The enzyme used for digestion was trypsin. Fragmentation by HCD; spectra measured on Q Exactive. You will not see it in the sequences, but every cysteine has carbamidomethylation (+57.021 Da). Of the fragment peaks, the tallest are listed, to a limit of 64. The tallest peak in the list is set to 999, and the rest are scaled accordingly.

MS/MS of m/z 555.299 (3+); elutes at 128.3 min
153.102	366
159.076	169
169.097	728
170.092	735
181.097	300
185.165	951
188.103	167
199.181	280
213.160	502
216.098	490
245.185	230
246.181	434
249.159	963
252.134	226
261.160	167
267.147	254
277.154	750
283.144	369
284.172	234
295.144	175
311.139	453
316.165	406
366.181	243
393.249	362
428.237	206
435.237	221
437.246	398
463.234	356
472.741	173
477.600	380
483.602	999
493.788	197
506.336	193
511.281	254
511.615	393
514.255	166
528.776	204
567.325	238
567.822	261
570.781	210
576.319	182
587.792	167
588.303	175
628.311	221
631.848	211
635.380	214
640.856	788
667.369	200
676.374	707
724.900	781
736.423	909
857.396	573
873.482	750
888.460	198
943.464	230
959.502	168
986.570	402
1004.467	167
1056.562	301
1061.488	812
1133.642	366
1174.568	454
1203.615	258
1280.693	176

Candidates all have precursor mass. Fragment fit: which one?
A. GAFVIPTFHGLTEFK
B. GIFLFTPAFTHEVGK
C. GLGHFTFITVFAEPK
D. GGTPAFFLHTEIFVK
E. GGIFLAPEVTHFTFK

Option: D; peptide: GGTPAFFLHTEIFVK.

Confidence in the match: confident, 99%
Peak annotations: a3 at 188.103 | b3 at 216.098 | y2 at 246.181 | b4-H2O at 295.144 | int PAF at 316.165 | b5-H2O at 366.181 | y3 at 393.249 | y7-H2O 2+ at 428.237 | y7 2+ at 437.246 | int PAFF at 463.234 | y12 3+ at 483.602 | y8 2+ at 493.788 | y4 at 506.336 | y9 2+ at 567.325 | y9 2+ isotope at 567.822 | b11-H2O 2+ at 570.781 | int PAFFL at 576.319 | y10-H2O 2+ at 631.848 | y5 at 635.380 | y10 2+ at 640.856 | y11-H2O 2+ at 667.369 | y11 2+ at 676.374 | y12 2+ at 724.900 | y6 at 736.423 | y7 at 873.482 | y8 at 986.570 | y9 at 1133.642 | y10 at 1280.693
Likely co-fragmented peptide: VLYLLGFSEEDIHK, charge 3, m/z 554.96; its peaks: b2 at 213.160 | y2 at 284.172 | y7 at 857.396 | y8 at 1004.467 | y9 at 1061.488 | y10 at 1174.568